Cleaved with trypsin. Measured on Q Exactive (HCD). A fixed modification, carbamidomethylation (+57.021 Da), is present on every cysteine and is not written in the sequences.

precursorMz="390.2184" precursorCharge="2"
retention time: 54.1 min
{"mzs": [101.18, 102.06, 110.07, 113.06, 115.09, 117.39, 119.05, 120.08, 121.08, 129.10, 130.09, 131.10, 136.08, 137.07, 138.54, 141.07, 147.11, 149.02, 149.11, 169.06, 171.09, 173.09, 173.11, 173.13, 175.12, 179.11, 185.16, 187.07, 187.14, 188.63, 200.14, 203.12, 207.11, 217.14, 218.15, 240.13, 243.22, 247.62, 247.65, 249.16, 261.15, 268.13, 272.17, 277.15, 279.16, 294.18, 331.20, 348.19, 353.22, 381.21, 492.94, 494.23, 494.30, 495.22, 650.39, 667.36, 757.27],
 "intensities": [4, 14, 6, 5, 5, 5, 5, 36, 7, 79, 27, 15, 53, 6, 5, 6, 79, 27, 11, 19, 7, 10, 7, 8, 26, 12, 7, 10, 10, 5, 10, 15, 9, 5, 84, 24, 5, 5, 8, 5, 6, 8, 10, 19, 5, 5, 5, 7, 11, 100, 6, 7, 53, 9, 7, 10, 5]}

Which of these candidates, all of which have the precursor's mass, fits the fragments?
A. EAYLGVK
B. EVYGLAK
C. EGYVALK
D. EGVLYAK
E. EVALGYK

(D)
The number of matched b and y ions is 2 for A, 3 for B, 3 for C, 7 for D and 2 for E.

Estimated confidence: 99%
Peak identities: y1 = 147.11; y2 = 218.15; y3 = 381.21; y4 = 494.30; y4++ = 247.65; y6 = 650.39; b2 = 187.07; y1-H2O = 129.10; y1-NH3 = 130.09; y2-H2O = 200.14; b2-H2O = 169.06; b3-H2O = 268.13; a1 = 102.06; internal-LY-CO = 249.16; internal-LY = 277.15; internal-LYA = 348.19; imm Y = 136.08